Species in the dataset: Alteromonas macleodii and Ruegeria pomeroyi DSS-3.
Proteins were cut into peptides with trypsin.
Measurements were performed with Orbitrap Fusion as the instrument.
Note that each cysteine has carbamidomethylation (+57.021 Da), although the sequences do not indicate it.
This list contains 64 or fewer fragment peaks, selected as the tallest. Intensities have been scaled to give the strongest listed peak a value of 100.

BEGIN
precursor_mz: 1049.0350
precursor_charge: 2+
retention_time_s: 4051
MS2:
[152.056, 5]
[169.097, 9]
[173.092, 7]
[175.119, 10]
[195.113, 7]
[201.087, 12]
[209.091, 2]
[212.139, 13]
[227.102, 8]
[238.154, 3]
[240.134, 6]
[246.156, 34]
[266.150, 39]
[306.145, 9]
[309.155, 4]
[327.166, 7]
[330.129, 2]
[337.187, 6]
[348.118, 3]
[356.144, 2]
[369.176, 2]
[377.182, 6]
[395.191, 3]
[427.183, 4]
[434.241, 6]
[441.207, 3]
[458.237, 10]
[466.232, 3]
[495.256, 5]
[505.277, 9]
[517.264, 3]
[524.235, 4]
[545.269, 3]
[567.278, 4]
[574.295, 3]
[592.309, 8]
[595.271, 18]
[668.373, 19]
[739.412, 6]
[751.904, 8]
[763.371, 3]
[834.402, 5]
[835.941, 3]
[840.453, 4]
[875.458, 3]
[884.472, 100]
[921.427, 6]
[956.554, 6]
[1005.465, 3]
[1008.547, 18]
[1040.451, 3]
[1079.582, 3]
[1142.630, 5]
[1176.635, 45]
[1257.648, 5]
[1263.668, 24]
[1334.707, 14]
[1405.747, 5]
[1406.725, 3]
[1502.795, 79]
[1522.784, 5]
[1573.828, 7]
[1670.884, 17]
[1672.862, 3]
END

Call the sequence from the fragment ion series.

Precursor neutral mass is 2096.055 Da (m/z 1049.0350, charge state 2+).

y ions in order from the C-terminus, measured from water plus a proton (19.018):
y1 175.119: +156.101 = R
y2 246.156: +71.037 = A
y4 458.237: +212.081 = perhaps D + P (order unknown)
y6 668.373: +210.136 = perhaps L/I + P (order unknown)
y7 739.412: +71.039 = A
y8 840.453: +101.041 = T
y10 1008.547: +168.094 = perhaps A + P (order unknown)
y11 1079.582: +71.035 = A
y12 1176.635: +97.053 = P
y13 1263.668: +87.033 = S
y14 1334.707: +71.039 = A
y15 1405.747: +71.040 = A
y16 1502.795: +97.048 = P
y17 1573.828: +71.033 = A
y18 1670.884: +97.056 = P
From the last y ion up to MH+: 426.18 = a stretch of undetermined residues

b series, reading in from the N-terminus, initial value a proton (1.007):
b2 201.087: +200.080 = perhaps A + E (order unknown)
b3 330.129: +129.042 = E
b4 427.183: +97.054 = P
b5 524.235: +97.052 = P
b6 595.271: +71.036 = A
b(n) 834.402: +239.131 = a stretch of undetermined residues
b(n) 921.427: +87.025 = S

That gives (200.080 Da)EPPAPAASPA(168.094 Da)TA(210.136 Da)(212.081 Da)AR; these steps do not settle the rest.

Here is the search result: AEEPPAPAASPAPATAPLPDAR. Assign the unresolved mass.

- AE: calculated 200.080, observed 200.080
- PA: calculated 168.090, observed 168.094
- PL: calculated 210.137, observed 210.136
- PD: calculated 212.080, observed 212.081
Its calculated mass is 2096.054 Da, and the precursor gives 2096.055.

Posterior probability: 99%
Peak labels:
mz,ion
175.119,y_1+
246.156,y_2+
458.237,y_4+
668.373,y_6+
739.412,y_7+
840.453,y_8+
1008.547,y_10+
1079.582,y_11+
1176.635,y_12+
1263.668,y_13+
1334.707,y_14+
1405.747,y_15+
1502.795,y_16+
751.904,y_16++
1573.828,y_17+
1670.884,y_18+
835.941,y_18++
884.472,y_19++
201.087,b_2+
330.129,b_3+
427.183,b_4+
524.235,b_5+
595.271,b_6+
834.402,b_9+
921.427,b_10+
441.207,y_4-NH3+
173.092,a_2+
567.278,a_6+
169.097,internal-PA
195.113,internal-PP
209.091,internal-EP-H2O
227.102,internal-EP
240.134,internal-APA
266.150,internal-PPA
327.166,internal-PAAS
337.187,internal-PAPA
356.144,internal-EEP
395.191,internal-EPPA
434.241,internal-PPAPA
495.256,internal-PAPAAS
505.277,internal-PPAPAA